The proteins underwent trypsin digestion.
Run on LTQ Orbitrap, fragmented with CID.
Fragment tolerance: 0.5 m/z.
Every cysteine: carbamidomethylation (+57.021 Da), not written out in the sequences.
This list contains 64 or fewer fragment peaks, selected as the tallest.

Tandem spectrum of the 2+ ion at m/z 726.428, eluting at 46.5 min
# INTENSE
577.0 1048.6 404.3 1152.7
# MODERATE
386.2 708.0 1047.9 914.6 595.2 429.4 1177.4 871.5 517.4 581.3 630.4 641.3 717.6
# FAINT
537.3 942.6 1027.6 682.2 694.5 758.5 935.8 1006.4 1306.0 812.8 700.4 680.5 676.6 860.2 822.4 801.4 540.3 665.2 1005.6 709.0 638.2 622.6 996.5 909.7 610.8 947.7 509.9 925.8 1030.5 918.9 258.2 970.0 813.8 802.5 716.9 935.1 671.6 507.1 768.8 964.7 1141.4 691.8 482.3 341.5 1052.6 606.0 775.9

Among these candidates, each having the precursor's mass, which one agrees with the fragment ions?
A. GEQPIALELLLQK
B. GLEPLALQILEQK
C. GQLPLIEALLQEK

(B)
Ion matches (b and y): 3 for A, 17 for B and 9 for C.

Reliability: secure, 99%
Assignments:
258.2	y2-NH3
386.2	y3-H2O
404.3	y3
482.3	a5
517.4	y4
577.0	y10²⁺
581.3	b6
630.4	y5
694.5	b7
717.6	prec-H2O²⁺
758.5	y6
822.4	b8
871.5	y7
942.6	y8
1048.6	b10
1152.7	y10